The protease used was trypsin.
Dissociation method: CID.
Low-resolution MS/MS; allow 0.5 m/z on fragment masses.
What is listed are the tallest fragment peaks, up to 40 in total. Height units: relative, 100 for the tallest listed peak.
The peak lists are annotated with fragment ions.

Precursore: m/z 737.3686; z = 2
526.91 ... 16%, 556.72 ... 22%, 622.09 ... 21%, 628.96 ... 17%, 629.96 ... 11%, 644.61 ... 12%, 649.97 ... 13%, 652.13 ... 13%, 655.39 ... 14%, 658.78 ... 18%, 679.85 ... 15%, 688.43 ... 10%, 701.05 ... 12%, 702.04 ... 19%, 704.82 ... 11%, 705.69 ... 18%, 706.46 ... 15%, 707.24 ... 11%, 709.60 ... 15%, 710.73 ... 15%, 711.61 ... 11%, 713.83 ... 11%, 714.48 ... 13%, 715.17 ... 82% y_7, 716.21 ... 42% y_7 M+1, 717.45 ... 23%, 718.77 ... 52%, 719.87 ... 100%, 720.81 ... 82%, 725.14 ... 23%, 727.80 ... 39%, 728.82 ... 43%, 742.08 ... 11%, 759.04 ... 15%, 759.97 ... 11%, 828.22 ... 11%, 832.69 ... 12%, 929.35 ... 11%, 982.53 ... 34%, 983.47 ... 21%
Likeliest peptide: SGANDSNLPSALATR (60%) / other (40%)